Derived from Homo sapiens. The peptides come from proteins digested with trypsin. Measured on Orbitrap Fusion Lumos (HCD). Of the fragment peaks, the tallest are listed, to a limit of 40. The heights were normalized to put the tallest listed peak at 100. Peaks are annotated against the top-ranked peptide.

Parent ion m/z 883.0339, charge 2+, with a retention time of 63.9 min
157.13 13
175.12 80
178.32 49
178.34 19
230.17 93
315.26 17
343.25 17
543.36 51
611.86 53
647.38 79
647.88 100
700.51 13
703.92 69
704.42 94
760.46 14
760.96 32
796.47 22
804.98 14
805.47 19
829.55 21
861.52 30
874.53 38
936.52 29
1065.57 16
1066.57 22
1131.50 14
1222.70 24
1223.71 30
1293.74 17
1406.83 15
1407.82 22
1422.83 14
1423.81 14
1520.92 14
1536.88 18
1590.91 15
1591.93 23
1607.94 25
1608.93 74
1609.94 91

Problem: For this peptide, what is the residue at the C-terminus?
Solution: Arginine, written R.

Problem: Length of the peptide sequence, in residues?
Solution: Number of residues: 11.

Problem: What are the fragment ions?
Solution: 175.12 is y1+, 230.17 is tag ion, 315.26 is a1+, 343.25 is b1+, 543.36 is y5+, 611.86 is b6++, 647.38 is b7++, 647.88 is b7++ M+1, 700.51 is b2+, 703.92 is b8++, 704.42 is b8++ M+1, 760.46 is b9++, 829.55 is b3+, 874.53 is precursor-NH3++, 936.52 is y8+, 1065.57 is y9+, 1222.70 is b6+, 1223.71 is b6+ M+1, 1293.74 is b7+, 1406.83 is b8+, 1422.83 is y10+

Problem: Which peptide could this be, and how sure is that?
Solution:
1. [TMT6plex]-LK[TMT6plex]ETYEALLAR 99%

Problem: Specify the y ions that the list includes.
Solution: y1, y5, y8, y9 and y10.

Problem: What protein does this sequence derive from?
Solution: Structural maintenance of chromosomes protein 2 (SMC2, O95347), residues 492 to 502.